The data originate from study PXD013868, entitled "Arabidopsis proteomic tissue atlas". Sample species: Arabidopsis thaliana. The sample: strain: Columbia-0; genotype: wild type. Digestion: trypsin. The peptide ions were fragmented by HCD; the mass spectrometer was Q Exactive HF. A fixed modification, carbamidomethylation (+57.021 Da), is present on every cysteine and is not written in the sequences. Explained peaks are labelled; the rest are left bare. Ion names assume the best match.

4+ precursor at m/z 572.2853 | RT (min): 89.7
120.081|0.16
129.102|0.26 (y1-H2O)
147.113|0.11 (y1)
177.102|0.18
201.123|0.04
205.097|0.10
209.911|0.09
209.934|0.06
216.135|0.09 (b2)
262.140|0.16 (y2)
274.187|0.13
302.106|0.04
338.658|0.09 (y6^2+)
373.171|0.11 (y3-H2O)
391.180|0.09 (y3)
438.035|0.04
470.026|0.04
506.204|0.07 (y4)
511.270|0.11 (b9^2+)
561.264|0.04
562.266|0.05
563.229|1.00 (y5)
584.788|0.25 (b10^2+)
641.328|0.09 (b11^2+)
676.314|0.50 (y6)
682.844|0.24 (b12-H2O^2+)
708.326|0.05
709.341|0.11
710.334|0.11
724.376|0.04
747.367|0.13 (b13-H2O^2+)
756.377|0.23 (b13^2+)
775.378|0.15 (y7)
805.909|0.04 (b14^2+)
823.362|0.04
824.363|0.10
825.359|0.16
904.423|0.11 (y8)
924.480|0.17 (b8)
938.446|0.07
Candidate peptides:
#1 SKLTEDHIPM(+15.99)LTEVLGDEDK (confidence 0.99)
Chemical formula: C97H160N24O37S
Theoretical neutral mass: 2285.1097 Da
Share of listed intensity explained: 71%
Backbone bonds with an ion: 13 of 19
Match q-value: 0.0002